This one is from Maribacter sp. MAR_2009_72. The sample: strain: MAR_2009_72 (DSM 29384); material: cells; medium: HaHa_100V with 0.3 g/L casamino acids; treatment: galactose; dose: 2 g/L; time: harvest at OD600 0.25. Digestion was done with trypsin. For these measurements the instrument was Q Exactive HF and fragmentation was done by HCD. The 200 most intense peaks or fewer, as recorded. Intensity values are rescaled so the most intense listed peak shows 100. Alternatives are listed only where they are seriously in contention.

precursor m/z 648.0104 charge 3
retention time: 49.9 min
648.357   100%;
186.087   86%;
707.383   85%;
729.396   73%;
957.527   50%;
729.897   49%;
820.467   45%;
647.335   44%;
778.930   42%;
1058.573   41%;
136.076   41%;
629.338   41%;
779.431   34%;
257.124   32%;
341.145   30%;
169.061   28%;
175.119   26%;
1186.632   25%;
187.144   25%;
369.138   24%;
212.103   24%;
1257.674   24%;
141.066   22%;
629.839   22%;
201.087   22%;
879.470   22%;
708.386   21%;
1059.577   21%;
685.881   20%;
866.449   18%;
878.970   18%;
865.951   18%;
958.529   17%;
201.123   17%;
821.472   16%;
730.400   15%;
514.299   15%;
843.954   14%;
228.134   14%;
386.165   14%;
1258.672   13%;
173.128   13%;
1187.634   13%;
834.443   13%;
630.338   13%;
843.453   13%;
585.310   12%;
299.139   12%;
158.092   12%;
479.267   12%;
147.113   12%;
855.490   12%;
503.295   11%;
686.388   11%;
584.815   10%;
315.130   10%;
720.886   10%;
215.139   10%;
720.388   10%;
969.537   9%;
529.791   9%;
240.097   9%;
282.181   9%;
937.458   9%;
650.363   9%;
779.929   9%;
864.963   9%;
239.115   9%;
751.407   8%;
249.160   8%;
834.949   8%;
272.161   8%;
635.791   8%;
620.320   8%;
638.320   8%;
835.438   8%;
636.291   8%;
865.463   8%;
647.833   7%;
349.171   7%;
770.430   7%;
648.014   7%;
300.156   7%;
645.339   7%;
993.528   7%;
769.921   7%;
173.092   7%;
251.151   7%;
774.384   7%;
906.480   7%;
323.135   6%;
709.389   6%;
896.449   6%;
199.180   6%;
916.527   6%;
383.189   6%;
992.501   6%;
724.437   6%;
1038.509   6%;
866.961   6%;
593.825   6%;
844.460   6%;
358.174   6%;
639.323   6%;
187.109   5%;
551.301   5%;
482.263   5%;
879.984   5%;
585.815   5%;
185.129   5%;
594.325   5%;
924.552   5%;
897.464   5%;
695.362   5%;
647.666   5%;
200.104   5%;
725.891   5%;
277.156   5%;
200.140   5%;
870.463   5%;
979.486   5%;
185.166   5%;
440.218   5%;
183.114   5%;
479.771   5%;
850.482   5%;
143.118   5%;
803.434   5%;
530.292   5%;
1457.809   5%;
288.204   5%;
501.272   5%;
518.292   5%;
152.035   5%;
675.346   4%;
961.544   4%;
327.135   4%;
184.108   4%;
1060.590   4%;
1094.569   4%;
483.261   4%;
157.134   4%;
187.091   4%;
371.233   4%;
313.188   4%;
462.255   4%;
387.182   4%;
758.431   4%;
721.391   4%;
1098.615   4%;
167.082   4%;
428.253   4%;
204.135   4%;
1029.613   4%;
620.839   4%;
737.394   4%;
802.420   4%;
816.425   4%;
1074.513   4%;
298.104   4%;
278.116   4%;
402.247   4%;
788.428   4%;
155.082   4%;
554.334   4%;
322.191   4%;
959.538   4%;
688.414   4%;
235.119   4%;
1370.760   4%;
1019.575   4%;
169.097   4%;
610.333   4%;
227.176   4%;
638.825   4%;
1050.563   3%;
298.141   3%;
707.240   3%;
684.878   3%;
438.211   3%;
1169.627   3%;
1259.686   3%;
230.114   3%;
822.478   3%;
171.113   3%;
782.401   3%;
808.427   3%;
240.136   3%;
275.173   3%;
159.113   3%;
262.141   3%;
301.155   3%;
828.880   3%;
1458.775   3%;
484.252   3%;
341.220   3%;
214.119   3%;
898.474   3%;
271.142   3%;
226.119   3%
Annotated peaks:
y1 +R: 175.119
y2 +I: 288.204
y3 +N: 402.247
y4 +T: 503.295
y5 +F: 650.363
y6 +G: 707.383
y7 +L: 820.467
y8 +H: 957.527
y8²⁺: 479.267
y9 +T: 1058.573
y9²⁺: 529.791
y10 +Q: 1186.632
y10²⁺: 593.825
y11 +A: 1257.674
y11²⁺: 629.338
y12 +L: 1370.760
y12²⁺: 685.881
y13²⁺ +S: 729.396
y14²⁺ +V: 778.930
y15²⁺ +E: 843.453
y16²⁺ +A: 878.970
b2 +AN: 186.087
b3 +A: 257.124
b4 +E: 386.165
y7-NH3: 803.434
y10-H2O²⁺: 584.815
y10-NH3²⁺: 585.310
y13-H2O²⁺: 720.388
y13-NH3²⁺: 720.886
y14-H2O²⁺: 769.921
y15-H2O²⁺: 834.443
y16-NH3²⁺: 870.463
b2-NH3: 169.061
b3-H2O: 239.115
b3-NH3: 240.097
b4-NH3: 369.138
b13-NH3²⁺: 638.320
a2: 158.092
a4: 358.174
p³⁺: 648.014
int LG-CO: 143.118
int LA-CO: 157.134
int VS-CO: 159.113
int VS-H2O: 169.097
int LG: 171.113
int AE-CO: 173.092
int SL-CO: 173.128
int SL-H2O: 183.114
int LA: 185.129
int VS: 187.109
int AQ: 200.104
int NI-CO: 200.140
int AE: 201.087
int SL: 201.123
int QT-H2O: 212.103
int NI: 228.134
int QT: 230.114
int HL: 251.151
int SLA: 272.161
int AEV: 300.156
int LAQ: 313.188
int NAE: 315.130
int AQTH: 438.211
b2 isotope: 187.091
y8²⁺ isotope: 479.771
y9²⁺ isotope: 530.292
y10-NH3²⁺ isotope: 585.815
y10²⁺ isotope: 594.325
y11²⁺ isotope: 629.839
y11²⁺ 2nd isotope: 630.338
b13-NH3²⁺ isotope: 638.825
y12²⁺ isotope: 686.388
y6 isotope: 708.386
y6 2nd isotope: 709.389
y13-NH3²⁺ isotope: 721.391
y13²⁺ isotope: 729.897
y13²⁺ 2nd isotope: 730.400
y14²⁺ isotope: 779.431
y14²⁺ 2nd isotope: 779.929
y7 isotope: 821.472
y7 2nd isotope: 822.478
y15-H2O²⁺ isotope: 834.949
y15²⁺ isotope: 843.954
y15²⁺ 2nd isotope: 844.460
y16²⁺ isotope: 879.470
y8 isotope: 958.529
y8 2nd isotope: 959.538
y9 isotope: 1059.577
y9 2nd isotope: 1060.590
y10 isotope: 1187.634
y11 isotope: 1258.672
Possible sequences:
* ANAEVSLAQTHLGFTNIR (very strong)
Modified residues: none | Matched intensity: 63% | Source protein: Membrane fusion protein, multidrug efflux system (SAMN05192540_0977, A0A1H4KM39) | Precursor neutral mass: 1941.009 Da